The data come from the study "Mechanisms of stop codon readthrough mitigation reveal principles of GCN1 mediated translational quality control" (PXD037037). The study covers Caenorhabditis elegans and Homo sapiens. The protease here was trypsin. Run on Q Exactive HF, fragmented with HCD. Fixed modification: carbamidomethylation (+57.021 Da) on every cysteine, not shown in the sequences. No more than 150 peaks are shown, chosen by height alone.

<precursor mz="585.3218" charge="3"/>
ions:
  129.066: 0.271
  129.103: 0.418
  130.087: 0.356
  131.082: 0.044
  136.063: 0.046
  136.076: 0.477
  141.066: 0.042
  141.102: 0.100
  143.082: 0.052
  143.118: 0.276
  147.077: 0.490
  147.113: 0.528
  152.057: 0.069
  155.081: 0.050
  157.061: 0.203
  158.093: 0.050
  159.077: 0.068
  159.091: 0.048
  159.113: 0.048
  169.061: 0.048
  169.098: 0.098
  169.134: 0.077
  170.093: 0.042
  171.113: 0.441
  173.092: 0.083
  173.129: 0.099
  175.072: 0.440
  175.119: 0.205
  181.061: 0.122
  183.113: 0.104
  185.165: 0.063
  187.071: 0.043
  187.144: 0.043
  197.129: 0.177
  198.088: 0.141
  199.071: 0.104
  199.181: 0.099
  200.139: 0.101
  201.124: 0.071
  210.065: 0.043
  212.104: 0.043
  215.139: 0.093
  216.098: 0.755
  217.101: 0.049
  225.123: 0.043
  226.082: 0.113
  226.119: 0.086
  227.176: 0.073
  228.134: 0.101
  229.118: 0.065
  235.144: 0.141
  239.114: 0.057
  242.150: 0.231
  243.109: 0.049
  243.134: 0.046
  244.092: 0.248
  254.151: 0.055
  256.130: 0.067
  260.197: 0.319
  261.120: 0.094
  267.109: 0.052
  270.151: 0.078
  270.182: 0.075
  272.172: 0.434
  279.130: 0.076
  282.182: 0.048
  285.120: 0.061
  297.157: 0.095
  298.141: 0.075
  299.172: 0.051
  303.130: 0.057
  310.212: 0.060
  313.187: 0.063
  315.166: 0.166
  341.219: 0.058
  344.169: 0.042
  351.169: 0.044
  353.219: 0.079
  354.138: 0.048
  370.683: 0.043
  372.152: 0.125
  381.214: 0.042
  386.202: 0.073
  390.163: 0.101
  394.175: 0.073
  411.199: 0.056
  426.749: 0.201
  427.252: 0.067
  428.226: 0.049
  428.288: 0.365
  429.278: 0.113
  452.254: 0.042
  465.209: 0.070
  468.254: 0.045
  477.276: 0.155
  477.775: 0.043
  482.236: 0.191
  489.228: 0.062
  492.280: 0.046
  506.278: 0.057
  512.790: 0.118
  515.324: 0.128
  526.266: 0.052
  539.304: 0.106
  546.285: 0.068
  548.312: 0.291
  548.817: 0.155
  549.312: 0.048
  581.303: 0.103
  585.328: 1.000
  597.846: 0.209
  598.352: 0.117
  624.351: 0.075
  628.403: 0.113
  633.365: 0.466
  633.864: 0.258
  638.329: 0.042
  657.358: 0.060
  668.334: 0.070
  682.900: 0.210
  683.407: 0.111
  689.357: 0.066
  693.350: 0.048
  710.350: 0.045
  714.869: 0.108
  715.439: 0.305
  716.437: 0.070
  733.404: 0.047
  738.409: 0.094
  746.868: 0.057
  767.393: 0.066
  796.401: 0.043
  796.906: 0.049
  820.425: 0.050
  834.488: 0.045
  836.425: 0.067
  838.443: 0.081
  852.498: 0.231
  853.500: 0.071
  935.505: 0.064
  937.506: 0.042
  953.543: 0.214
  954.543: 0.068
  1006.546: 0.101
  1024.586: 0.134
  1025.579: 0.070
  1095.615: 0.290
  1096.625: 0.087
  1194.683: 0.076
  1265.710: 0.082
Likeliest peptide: SSSQVAVAATHSLSPALK
How sure: 0.99
PTMs: none; Calculated monoisotopic mass: 1752.9370 Da; Mass error: +3.7 ppm; Share of listed intensity explained: 61%; Bonds covered: 14 of 17; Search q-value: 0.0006; From protein: Probable voltage-dependent anion-selective channel (vdac-1, Q21752); Taxon: Caenorhabditis elegans; Neutral mass: 1752.944 Da; Stretches of unproven order: S3-Q4, P15-A16
Ion assignments: [(129.103, "y(1)-H2O"), (130.087, "y(1)-NH3"), (141.102, "internal PA-CO"), (143.082, "internal AA"), (143.118, "internal VA-CO"), (147.077, "a(2)"), (147.113, "y(1)"), (155.081, "internal AT-H2O"), (157.061, "b(2)-H2O"), (169.098, "internal PA"), (171.113, "internal VA"), (173.092, "internal AT"), (173.129, "internal SL-CO"), (175.072, "b(2)"), (183.113, "internal SL-H2O"), (198.088, "internal SQ-H2O"), (200.139, "internal QV-CO"), (201.124, "internal SL"), (216.098, "internal SQ"), (217.101, "internal SQ isotope"), (228.134, "internal QV"), (239.114, "internal TH"), (242.150, "internal AVA"), (244.092, "b(3)-H2O"), (256.130, "internal SPA"), (260.197, "y(2)"), (270.182, "internal VAV"), (282.182, "internal PAL"), (285.120, "internal SSQ-H2O"), (297.157, "internal SQV-H2O"), (299.172, "internal QVA"), (303.130, "internal SSQ"), (313.187, "internal AVAA"), (315.166, "internal SQV"), (341.219, "internal VAVA"), (372.152, "b(4)-H2O"), (386.202, "internal SQVA"), (390.163, "b(4)"), (426.749, "y(8)++"), (427.252, "y(8)++ isotope"), (428.288, "y(4)"), (477.276, "y(9)++"), (477.775, "y(9)++ isotope"), (489.228, "b(5)"), (512.790, "y(10)++"), (515.324, "y(5)"), (539.304, "y(11)-H2O++"), (548.312, "y(11)++"), (548.817, "y(11)++ isotope"), (597.846, "y(12)++"), (598.352, "y(12)++ isotope"), (628.403, "y(6)"), (633.365, "y(13)++"), (633.864, "y(13)++ isotope"), (682.900, "y(14)++"), (683.407, "y(14)++ isotope"), (715.439, "y(7)"), (716.437, "y(7) isotope"), (738.409, "y(15)-NH3++"), (834.488, "y(8)-H2O"), (852.498, "y(8)"), (853.500, "y(8) isotope"), (953.543, "y(9)"), (954.543, "y(9) isotope"), (1024.586, "y(10)"), (1095.615, "y(11)"), (1096.625, "y(11) isotope"), (1194.683, "y(12)"), (1265.710, "y(13)")]